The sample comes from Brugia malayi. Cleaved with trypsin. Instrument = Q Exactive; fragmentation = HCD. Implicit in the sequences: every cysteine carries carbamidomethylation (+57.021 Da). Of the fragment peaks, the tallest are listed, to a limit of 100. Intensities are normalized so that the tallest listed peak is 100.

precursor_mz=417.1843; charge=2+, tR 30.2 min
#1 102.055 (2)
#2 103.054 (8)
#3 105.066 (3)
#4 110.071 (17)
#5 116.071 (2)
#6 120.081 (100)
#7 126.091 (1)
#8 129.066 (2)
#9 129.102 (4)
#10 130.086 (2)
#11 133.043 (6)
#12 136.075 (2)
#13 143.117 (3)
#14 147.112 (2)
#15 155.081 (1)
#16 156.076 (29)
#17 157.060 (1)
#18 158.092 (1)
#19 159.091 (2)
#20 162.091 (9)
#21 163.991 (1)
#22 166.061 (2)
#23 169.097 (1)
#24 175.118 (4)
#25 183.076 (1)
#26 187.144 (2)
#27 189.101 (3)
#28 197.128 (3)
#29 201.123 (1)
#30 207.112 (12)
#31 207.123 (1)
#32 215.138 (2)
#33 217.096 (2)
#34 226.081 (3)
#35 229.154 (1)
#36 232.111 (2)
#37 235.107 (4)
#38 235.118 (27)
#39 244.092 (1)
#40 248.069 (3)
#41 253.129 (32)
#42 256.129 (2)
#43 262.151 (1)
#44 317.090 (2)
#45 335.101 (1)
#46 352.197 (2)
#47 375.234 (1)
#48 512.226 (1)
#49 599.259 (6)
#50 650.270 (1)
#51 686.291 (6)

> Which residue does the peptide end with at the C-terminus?
H (histidine).

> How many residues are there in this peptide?
The peptide is 7 residues long.

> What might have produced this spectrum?
FSSCVPH
Posterior probability: 99%
Competing matches: none close

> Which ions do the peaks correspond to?
* 110.07 = Imm-H
* 120.08 = Imm-F
* 133.04 = Imm-C(cam)
* 156.08 = y1
* 197.13 = int. VP
* 207.11 = a2
* 217.10 = b2-H2O
* 235.11 = b2
* 235.12 = y2-H2O
* 248.07 = int. SC
* 253.13 = y2
* 317.09 = int. SSC-H2O
* 335.10 = int. SSC
* 352.20 = y3
* 512.23 = y4
* 599.26 = y5
* 686.29 = y6